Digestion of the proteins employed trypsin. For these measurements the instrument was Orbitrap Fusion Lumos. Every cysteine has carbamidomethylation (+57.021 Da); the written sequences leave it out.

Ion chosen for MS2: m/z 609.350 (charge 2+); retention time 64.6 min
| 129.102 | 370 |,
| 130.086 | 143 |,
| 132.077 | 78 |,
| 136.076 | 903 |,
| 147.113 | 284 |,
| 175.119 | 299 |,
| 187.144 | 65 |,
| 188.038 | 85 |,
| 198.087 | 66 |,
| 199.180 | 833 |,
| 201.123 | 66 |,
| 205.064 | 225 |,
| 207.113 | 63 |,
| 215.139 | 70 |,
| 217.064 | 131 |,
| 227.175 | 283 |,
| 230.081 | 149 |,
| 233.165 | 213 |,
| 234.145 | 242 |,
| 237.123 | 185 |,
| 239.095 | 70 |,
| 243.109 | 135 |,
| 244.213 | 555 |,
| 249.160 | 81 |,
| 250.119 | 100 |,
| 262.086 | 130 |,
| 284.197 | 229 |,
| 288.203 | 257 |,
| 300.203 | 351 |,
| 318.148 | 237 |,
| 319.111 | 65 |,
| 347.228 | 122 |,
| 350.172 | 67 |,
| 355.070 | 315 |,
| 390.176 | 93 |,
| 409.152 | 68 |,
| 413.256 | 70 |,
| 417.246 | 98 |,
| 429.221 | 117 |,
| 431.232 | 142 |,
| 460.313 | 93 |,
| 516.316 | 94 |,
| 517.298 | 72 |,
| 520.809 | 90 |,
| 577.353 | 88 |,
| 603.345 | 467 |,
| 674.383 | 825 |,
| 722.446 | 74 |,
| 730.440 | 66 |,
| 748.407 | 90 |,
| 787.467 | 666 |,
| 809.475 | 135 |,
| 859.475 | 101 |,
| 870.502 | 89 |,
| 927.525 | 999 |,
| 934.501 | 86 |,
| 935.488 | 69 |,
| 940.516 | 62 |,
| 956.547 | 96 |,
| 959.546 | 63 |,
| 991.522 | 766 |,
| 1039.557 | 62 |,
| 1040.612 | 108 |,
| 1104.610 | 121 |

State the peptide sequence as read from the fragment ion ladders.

The precursor at m/z 609.350 with charge 2+ has a neutral mass of 1216.685 Da.

y ladder, read from the C-terminal end, beginning with water plus a proton (19.018):
y1 175.119: +156.101 = R
y2 288.203: +113.084 = L/I
y3 417.246: +129.043 = E
y4 516.316: +99.070 = V
y5 603.345: +87.029 = S
y6 674.383: +71.038 = A
y7 787.467: +113.084 = L/I
y8 934.501: +147.034 = M(+15.99)
y9 991.522: +57.021 = G
y10 1104.610: +113.088 = L/I
Spacing between the final y ion and MH+: 113.08 = L/I

b series | from N-terminus | start H+ (1.007):
b2 227.175: +226.168 = a mass that would fit L/I + L/I
b3 284.197: +57.022 = G
b4 431.232: +147.035 = M(+15.99)

The spectrum is assigned to ILGM[+15.9949]LASVELR, calculated mass 1216.685 Da. The masses do not tell L from I, so that choice is not read from the ladders.

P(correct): 99%
Peaks accounted for: 175.12 = y1 | 288.20 = y2 | 417.25 = y3 | 516.32 = y4 | 603.35 = y5 | 674.38 = y6 | 787.47 = y7 | 934.50 = y8 | 991.52 = y9 | 1104.61 = y10 | 227.18 = b2 | 284.20 = b3 | 431.23 = b4 | 870.50 = y8-CH4SO | 927.53 = y9-CH4SO | 1040.61 = y10-CH4SO | 199.18 = a2 | 577.35 = precursor-CH4SO++ | 318.15 = int LGM[+15.9949]
Probably co-isolated: M[+15.9949]NFSYVLLSK [z=2] - 147.11 = y1 | 234.15 = y2 | 262.09 = b2 | 347.23 = y3 | 409.15 = b3 | 460.31 = y4 | 722.45 = y6 | 809.48 = y7 | 956.55 = y8